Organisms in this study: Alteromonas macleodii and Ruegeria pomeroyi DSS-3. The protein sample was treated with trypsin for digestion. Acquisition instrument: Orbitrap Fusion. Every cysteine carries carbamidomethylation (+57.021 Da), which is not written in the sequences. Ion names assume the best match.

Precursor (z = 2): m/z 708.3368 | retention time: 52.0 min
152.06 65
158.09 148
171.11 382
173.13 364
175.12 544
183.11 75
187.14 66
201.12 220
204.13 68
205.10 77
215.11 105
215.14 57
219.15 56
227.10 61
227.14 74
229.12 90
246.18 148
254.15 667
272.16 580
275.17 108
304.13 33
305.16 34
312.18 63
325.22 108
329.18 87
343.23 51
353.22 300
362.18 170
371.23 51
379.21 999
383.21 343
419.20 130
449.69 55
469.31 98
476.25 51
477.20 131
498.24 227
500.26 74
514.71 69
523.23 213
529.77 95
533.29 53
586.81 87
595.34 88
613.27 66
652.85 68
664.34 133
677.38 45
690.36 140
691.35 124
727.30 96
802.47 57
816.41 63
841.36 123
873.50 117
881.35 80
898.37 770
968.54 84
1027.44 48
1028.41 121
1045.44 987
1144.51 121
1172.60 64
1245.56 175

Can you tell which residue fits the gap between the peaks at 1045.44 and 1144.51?
The difference is 99.07, which corresponds to valine (V), residue mass 99.07.

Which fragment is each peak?
y1-NH3+ = 158.09; b2+ = 171.11; internal-VT-CO = 173.13; y1+ = 175.12; internal-VT-H2O = 183.11; internal-VT = 201.12; internal-FG = 205.10; b3-H2O+ = 254.15; b3+ = 272.16; y2+ = 312.18; a4+ = 343.23; b4-H2O+ = 353.22; b4+ = 371.23; y3+ = 383.21; y8++ = 449.69; y4+ = 498.24; y9-NH3++ = 514.71; y9++ = 523.23; y5+ = 613.27; y7+ = 841.36; y8-NH3+ = 881.35; y8+ = 898.37; y9-H2O+ = 1027.44; y9-NH3+ = 1028.41; y9+ = 1045.44; y10+ = 1144.51; y11+ = 1245.56

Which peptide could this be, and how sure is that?
AVTVFGNNDDAHR
Chance of being right: 0.99
Also possible: nothing close